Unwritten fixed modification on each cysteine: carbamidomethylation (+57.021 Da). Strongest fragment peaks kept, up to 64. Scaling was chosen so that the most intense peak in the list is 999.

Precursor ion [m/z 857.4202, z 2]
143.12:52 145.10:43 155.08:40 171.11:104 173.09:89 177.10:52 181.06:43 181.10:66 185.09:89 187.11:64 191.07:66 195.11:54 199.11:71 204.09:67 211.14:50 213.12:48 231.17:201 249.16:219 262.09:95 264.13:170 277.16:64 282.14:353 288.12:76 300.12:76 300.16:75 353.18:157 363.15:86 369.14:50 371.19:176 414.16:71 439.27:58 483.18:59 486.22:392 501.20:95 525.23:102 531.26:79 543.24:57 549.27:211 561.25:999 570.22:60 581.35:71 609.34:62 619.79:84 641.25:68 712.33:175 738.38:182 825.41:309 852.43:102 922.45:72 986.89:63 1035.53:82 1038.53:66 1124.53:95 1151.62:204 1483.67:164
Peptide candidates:
1) IYKGFESPSDNSSAVL (firm, 99%)
Modified residues: none
Elemental formula: C76H116N18O27
Calculated mass: 1712.8257 Da
Precursor error: +0.1 ppm
Share of listed intensity explained: 25%
Backbone bonds with an ion: 7 of 15
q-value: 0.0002
Protein: Actin-related protein 2/3 complex subunit 5 (Arpc5, Q9CPW4)
Organism: Mus musculus
Stretches of unproven order: I1-Y2, K3-F5, P8-D10, S12-A14, V15-L16
Annotation:
| m/z | ion |
|---|---|
| 231.17 | y2 +VL |
| 277.16 | b2 +IY |
| 609.34 | b5 +KGF |
| 738.38 | b6 +E |
| 825.41 | b7 +S |
| 1124.53 | b10 +PSD |
| 619.79 | b11 2+ +N |
| 1483.67 | b14 +SSA |
| 249.16 | a2 |
| 581.35 | a5 |
| 300.12 | PSD internal |
| 414.16 | PSDN internal |
| 501.20 | PSDNS internal |

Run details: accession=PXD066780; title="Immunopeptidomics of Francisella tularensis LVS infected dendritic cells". Note that the peptides were measured with no protease digestion. The mass spectrometer used for acquisition was Q Exactive.